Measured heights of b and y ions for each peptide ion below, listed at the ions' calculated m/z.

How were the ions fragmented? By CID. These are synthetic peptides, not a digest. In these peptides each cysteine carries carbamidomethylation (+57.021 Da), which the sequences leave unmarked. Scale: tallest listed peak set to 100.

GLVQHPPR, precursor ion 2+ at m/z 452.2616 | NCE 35
171.113 3 = b(2), 175.119 8 = y(1), 253.645 15 = y(4)²⁺, 268.153 1 = b(5)²⁺, 270.181 7 = b(3), 272.172 13 = y(2), 316.679 7 = b(6)²⁺, 317.675 3 = y(5)²⁺, 365.206 4 = b(7)²⁺, 367.209 22 = y(6)²⁺,
369.224 100 = y(3), 398.240 5 = b(4), 506.283 33 = y(4), 535.299 58 = b(5), 632.352 33 = b(6), 634.342 18 = y(5), 729.404 2 = b(7), 733.410 6 = y(6)

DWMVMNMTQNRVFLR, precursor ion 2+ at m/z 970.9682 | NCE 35
288.203 1 = y(2), 302.114 2 = b(2), 433.154 2 = b(3), 435.271 2 = y(3), 466.775 1 = y(7)²⁺, 517.299 1 = y(8)²⁺, 532.222 1 = b(4), 534.340 2 = y(4), 582.819 1 = y(9)²⁺, 639.840 1 = y(10)²⁺,
663.263 1 = b(5), 690.441 1 = y(5), 704.302 1 = b(11)²⁺, 705.361 2 = y(11)²⁺, 753.836 1 = b(12)²⁺, 754.895 1 = y(12)²⁺, 777.306 1 = b(6), 804.484 1 = y(6), 820.415 3 = y(13)²⁺, 827.370 1 = b(13)²⁺,
908.346 3 = b(7), 913.455 100 = y(14)²⁺, 932.542 1 = y(7), 1009.394 1 = b(8), 1033.590 1 = y(8), 1137.453 1 = b(9), 1164.631 1 = y(9), 1251.495 1 = b(10), 1278.674 1 = y(10), 1407.597 1 = b(11),
1409.714 1 = y(11), 1506.665 1 = b(12), 1508.782 1 = y(12), 1639.823 1 = y(13), 1653.733 1 = b(13), 1766.818 3 = b(14), 1825.902 1 = y(14)

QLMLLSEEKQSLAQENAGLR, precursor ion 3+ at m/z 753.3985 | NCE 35
242.150 4 = b(2), 288.203 8 = y(2), 330.177 3 = y(6)²⁺, 345.224 14 = y(3), 373.190 11 = b(3), 394.206 8 = y(7)²⁺, 416.262 12 = y(4), 429.725 9 = y(8)²⁺, 486.267 13 = y(9)²⁺, 486.274 13 = b(4),
530.305 40 = y(5), 593.812 4 = y(11)²⁺, 599.359 14 = b(5), 600.818 9 = b(10)²⁺, 644.334 21 = b(11)²⁺, 657.860 18 = y(12)²⁺, 659.347 58 = y(6), 686.391 14 = b(6), 700.876 30 = b(12)²⁺, 722.381 24 = y(13)²⁺,
736.395 69 = b(13)²⁺, 786.902 15 = y(14)²⁺, 787.406 70 = y(7), 800.424 15 = b(14)²⁺, 815.433 9 = b(7), 830.418 100 = y(15)²⁺, 858.443 96 = y(8), 864.945 14 = b(15)²⁺, 886.961 46 = y(16)²⁺, 921.967 6 = b(16)²⁺,
943.503 45 = y(17)²⁺, 944.476 21 = b(8), 957.485 14 = b(17)²⁺, 971.527 13 = y(9), 985.996 10 = b(18)²⁺, 1009.023 74 = y(18)²⁺, 1042.538 16 = b(19)²⁺, 1058.559 11 = y(10), 1065.565 7 = y(19)²⁺, 1072.571 10 = b(9),
1186.617 3 = y(11), 1200.629 2 = b(10), 1287.661 2 = b(11), 1314.712 1 = y(12), 1400.745 2 = b(12), 1471.782 3 = b(13), 1842.927 1 = b(16)

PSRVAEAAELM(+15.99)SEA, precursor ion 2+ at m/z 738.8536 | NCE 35
219.098 1 = y(2), 306.130 4 = y(3), 341.193 7 = b(3), 356.193 1 = b(7)²⁺, 440.262 5 = b(4), 453.165 10 = y(4), 456.233 4 = b(9)²⁺, 511.299 17 = b(5), 512.775 10 = b(10)²⁺, 566.249 16 = y(5),
586.292 22 = b(11)²⁺, 629.808 12 = b(12)²⁺, 640.341 27 = b(6), 646.811 1 = y(12)²⁺, 690.327 3 = y(13)²⁺, 694.330 100 = b(13)²⁺, 695.292 17 = y(6), 711.378 28 = b(7), 766.329 5 = y(7), 782.416 44 = b(8),
837.366 8 = y(8), 911.458 52 = b(9), 966.408 6 = y(9), 1024.542 44 = b(10), 1037.446 3 = y(10), 1136.514 2 = y(11), 1171.578 19 = b(11), 1258.610 4 = b(12), 1292.615 1 = y(12), 1379.647 1 = y(13),
1387.652 1 = b(13)

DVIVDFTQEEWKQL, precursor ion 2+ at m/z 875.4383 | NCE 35
260.160 5 = y(2), 328.187 16 = b(3), 388.255 20 = y(3), 427.255 13 = b(4), 531.267 1 = y(8)²⁺, 542.282 6 = b(5), 574.335 16 = y(4), 662.314 1 = y(10)²⁺, 689.350 16 = b(6), 703.377 20 = y(5),
711.849 5 = y(11)²⁺, 745.862 21 = b(12)²⁺, 768.391 9 = y(12)²⁺, 790.398 12 = b(7), 809.891 100 = b(13)²⁺, 817.925 8 = y(13)²⁺, 832.420 12 = y(6), 918.457 10 = b(8), 960.479 5 = y(7), 1047.499 18 = b(9),
1061.526 7 = y(8), 1176.542 33 = b(10), 1208.595 5 = y(9), 1323.622 11 = y(10), 1362.621 61 = b(11), 1422.690 5 = y(11), 1490.716 25 = b(12), 1535.774 1 = y(12), 1618.775 1 = b(13)

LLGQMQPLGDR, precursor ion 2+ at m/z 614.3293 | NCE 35
175.119 1 = y(1), 227.175 8 = b(2), 279.156 1 = y(5)²⁺, 284.197 2 = b(3), 290.146 2 = y(2), 343.185 1 = y(6)²⁺, 347.167 10 = y(3), 408.705 2 = y(7)²⁺, 412.255 7 = b(4), 460.251 2 = y(4),
472.735 2 = y(8)²⁺, 501.245 17 = y(9)²⁺, 543.296 11 = b(5), 557.304 100 = y(5), 671.354 25 = b(6), 685.363 33 = y(6), 768.407 1 = b(7), 816.403 38 = y(7), 881.491 8 = b(8), 938.513 2 = b(9),
944.462 5 = y(8), 1001.483 45 = y(9), 1053.540 4 = b(10), 1114.567 1 = y(10)

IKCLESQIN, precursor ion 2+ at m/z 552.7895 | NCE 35
242.186 18 = b(2), 246.145 28 = y(2), 258.154 1 = b(4)²⁺, 322.675 1 = b(5)²⁺, 366.191 1 = b(6)²⁺, 374.203 8 = y(3), 402.217 8 = b(3), 430.221 20 = b(7)²⁺, 461.235 83 = y(4), 486.763 48 = b(8)²⁺,
496.247 8 = y(8)²⁺, 515.301 38 = b(4), 590.278 30 = y(5), 644.344 100 = b(5), 703.362 6 = y(6), 731.376 24 = b(6), 859.434 46 = b(7), 863.393 45 = y(7), 972.518 91 = b(8), 991.488 3 = y(8)

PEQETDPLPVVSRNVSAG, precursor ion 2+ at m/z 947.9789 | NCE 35
333.177 1 = y(4), 355.161 6 = b(3), 447.220 1 = y(5), 484.204 7 = b(4), 493.275 1 = y(10)²⁺, 585.251 5 = b(5), 598.343 1 = y(12)²⁺, 603.321 4 = y(6), 690.353 25 = y(7), 700.278 57 = b(6),
706.381 1 = y(14)²⁺, 724.873 2 = b(13)²⁺, 781.894 5 = b(14)²⁺, 789.421 18 = y(8), 797.331 2 = b(7), 831.428 20 = b(15)²⁺, 834.931 4 = y(16)²⁺, 874.944 9 = b(16)²⁺, 888.490 3 = y(9), 899.453 1 = y(17)²⁺,
910.415 40 = b(8), 910.463 40 = b(17)²⁺, 985.543 57 = y(10), 1007.468 1 = b(9), 1098.627 3 = y(11), 1106.536 9 = b(10), 1195.679 100 = y(12), 1205.605 11 = b(11), 1292.637 2 = b(12), 1310.706 14 = y(13),
1411.754 8 = y(14), 1448.738 2 = b(13), 1540.797 4 = y(15), 1562.781 1 = b(14), 1661.849 1 = b(15), 1668.855 1 = y(16), 1748.881 1 = b(16), 1797.898 1 = y(17)

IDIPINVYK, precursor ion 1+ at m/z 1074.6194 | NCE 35
310.176 1 = y(2), 342.202 1 = b(3), 409.245 1 = y(3), 439.255 2 = b(4), 523.287 9 = y(4), 552.339 1 = b(5), 636.372 2 = y(5), 666.382 3 = b(6), 733.424 49 = y(6), 765.451 14 = b(7),
846.508 100 = y(7), 928.514 6 = b(8), 961.535 1 = y(8)